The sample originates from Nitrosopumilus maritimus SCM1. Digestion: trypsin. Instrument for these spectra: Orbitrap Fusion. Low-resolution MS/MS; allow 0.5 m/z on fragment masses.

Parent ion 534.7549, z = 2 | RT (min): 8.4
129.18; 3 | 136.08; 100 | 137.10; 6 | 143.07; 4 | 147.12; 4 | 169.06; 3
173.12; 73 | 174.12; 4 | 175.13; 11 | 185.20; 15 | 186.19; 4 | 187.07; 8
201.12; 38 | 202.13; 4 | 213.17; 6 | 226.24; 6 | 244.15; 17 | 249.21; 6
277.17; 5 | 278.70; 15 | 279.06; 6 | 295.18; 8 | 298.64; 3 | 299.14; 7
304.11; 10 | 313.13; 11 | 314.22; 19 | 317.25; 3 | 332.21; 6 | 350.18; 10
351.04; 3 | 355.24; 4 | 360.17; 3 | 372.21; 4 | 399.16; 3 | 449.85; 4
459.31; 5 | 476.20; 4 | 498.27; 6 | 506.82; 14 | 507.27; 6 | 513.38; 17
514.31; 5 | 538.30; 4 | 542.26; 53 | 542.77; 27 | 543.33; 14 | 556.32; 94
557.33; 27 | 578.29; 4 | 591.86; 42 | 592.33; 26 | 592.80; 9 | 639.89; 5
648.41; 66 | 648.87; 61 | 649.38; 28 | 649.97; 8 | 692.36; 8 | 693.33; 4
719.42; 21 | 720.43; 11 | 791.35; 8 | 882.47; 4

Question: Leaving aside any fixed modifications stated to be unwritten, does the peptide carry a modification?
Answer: No, there is none to report.

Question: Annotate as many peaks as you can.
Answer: {"147.12": "y1", "244.15": "y2", "372.21": "y3", "459.31": "y4", "556.32": "y5", "278.70": "y5^2", "719.42": "y6", "882.47": "y7", "187.07": "b2", "350.18": "b3", "513.38": "b4", "129.18": "y1-H2O", "226.24": "y2-H2O", "355.24": "y3-NH3", "538.30": "y5-H2O", "169.06": "b2-H2O", "332.21": "b3-H2O", "592.33": "b5-H2O", "136.08": "imm Y", "514.31": "b4 13C", "557.33": "y5 13C", "720.43": "y6 13C"}

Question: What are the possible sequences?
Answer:
  EGYYPSQPK	99%

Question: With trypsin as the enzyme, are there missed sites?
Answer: The peptide contains none.